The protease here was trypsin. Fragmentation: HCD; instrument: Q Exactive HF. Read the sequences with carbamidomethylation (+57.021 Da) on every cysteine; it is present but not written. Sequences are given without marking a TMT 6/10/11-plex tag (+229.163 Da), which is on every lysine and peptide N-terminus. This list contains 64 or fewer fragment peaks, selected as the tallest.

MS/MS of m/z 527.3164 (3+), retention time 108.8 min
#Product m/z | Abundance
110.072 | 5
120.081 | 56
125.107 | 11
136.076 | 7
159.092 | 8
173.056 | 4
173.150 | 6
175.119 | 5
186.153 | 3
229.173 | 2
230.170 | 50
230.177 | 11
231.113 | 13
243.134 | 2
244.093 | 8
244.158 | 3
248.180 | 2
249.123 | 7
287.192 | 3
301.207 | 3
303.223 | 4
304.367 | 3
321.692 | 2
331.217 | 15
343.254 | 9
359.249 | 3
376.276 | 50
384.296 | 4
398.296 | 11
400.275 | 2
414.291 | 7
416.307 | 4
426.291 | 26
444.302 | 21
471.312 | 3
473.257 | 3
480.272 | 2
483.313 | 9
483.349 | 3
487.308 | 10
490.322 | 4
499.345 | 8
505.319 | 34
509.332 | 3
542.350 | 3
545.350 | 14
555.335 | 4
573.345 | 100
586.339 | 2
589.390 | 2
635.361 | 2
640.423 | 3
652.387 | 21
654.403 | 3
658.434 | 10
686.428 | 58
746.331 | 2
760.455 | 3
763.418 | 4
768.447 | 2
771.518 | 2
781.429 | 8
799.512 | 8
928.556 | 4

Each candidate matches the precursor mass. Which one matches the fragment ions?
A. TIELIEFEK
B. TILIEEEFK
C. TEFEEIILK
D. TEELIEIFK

A. Totals of matched b and y ions: 10 for A, 7 for B, 3 for C and 2 for D.

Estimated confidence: 99%
What each peak is:
- 376.276: y1
- 505.319: y2
- 652.387: y3
- 781.429: y4
- 331.217: b1
- 444.302: b2
- 573.345: b3
- 686.428: b4
- 799.512: b5
- 928.556: b6
- 359.249: y1-NH3
- 487.308: y2-H2O
- 244.158: y2-H2O++
- 635.361: y3-NH3
- 763.418: y4-H2O
- 426.291: b2-H2O
- 555.335: b3-H2O
- 303.223: a1
- 416.307: a2
- 545.350: a3
- 658.434: a4
- 771.518: a5
- 243.134: int IE
- 120.081: immonium F
- 230.170: whole tag